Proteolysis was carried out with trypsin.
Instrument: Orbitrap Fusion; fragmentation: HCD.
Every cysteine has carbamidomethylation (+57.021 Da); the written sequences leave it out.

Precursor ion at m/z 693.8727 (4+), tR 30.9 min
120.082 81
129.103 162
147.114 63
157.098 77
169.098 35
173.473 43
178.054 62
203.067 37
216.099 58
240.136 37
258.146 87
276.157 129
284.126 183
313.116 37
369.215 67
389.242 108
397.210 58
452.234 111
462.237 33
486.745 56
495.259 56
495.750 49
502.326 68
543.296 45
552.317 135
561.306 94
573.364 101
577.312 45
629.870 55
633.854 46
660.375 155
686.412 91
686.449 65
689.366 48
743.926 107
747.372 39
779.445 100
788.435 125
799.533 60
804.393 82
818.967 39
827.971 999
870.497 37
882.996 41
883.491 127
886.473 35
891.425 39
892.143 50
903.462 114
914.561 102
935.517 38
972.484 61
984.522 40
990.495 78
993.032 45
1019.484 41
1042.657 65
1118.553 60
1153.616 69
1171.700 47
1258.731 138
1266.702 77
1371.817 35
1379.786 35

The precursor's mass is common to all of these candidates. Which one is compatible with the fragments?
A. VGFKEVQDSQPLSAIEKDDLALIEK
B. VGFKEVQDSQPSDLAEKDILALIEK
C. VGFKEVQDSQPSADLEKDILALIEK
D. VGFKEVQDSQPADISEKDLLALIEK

Result: D, VGFKEVQDSQPADISEKDLLALIEK. b and y ions matched in the spectrum: 20 for A, 24 for B, 24 for C and 29 for D.

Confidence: 99%
Labelled peaks: immonium F = 120.082; a_2 = 129.103; y_1 = 147.114; b_2 = 157.098; int. PA = 169.098; int. DS = 203.067; int. SQ = 216.099; y_2-H2O = 258.146; y_2 = 276.157; int. PAD = 284.126; y_3 = 389.242; int. PADI = 397.210; b_8++ = 452.234; int. GFKE = 462.237; b_9-H2O++ = 486.745; b_9++ = 495.750; y_4 = 502.326; b_5-H2O = 543.296; y_15+++ = 552.317; b_5 = 561.306; y_5 = 573.364; y_11++ = 629.870; b_6 = 660.375; y_12++ = 686.412; y_6 = 686.449; y_13++ = 743.926; y_14++ = 779.445; b_7 = 788.435; y_7 = 799.533; y_15-H2O++ = 818.967; y_15++ = 827.971; y_16-H2O++ = 882.996; y_16-NH3++ = 883.491; b_8 = 903.462; y_8 = 914.561; y_17++ = 935.517; b_9-H2O = 972.484; y_18-NH3++ = 984.522; b_9 = 990.495; y_18++ = 993.032; y_9 = 1042.657; b_10 = 1118.553; y_10 = 1171.700; y_11 = 1258.731; y_12 = 1371.817